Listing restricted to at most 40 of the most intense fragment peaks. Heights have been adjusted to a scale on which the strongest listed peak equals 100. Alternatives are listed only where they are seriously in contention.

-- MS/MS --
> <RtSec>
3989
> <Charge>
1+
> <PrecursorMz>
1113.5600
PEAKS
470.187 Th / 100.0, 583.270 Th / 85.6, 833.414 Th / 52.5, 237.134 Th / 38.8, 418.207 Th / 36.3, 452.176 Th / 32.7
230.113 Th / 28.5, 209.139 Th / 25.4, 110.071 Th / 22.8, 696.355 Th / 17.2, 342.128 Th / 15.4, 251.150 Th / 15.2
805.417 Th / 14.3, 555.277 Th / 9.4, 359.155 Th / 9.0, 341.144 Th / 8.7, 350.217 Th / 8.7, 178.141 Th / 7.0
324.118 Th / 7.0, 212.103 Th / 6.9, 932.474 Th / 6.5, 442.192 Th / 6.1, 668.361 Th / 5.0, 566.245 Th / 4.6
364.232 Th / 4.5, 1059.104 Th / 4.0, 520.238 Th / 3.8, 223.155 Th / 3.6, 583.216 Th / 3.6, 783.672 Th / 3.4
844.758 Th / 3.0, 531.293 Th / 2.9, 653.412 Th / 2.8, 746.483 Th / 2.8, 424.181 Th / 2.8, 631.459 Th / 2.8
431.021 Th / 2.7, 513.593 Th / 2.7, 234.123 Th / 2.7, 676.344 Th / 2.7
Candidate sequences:
1. [-17.0265]-QETQLIHVY, probability 0.99
PTMs: cyclisation to pyroglutamate on the N-terminus
Formula: C51H76N12O16
Matched intensity: 91%
Cleavages seen: 6 of 8
Protein match: Sorting nexin-8 (SNX8, Q9Y5X2)
Protein positions: 399-407
Peak identities:
m/z 418.207: y3
m/z 531.293: y4
m/z 342.128: b3
m/z 470.187: b4
m/z 583.270: b5
m/z 696.355: b6
m/z 833.414: b7
m/z 932.474: b8
m/z 452.176: b4-H2O
m/z 566.245: b5-NH3
m/z 442.192: a4
m/z 555.277: a5
m/z 668.361: a6
m/z 805.417: a7
m/z 209.139: int(HV-CO)
m/z 212.103: int(TQ-H2O)
m/z 223.155: int(IH-CO)
m/z 230.113: int(TQ)
m/z 237.134: int(HV)
m/z 251.150: int(IH)
m/z 341.144: int(ETQ-H2O)
m/z 350.217: int(IHV)
m/z 359.155: int(ETQ)
m/z 364.232: int(LIH)
m/z 110.071: immonium H

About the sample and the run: The sample material stems from Homo sapiens. Sample conditions: strain: C8166; material: T cell line cells; treatment: HIV-1 IIIB infection; extract: HLA class I-bound peptides (W6/32 immunoprecipitation). Prep note: protease digestion skipped. Instrument | Orbitrap Fusion Lumos.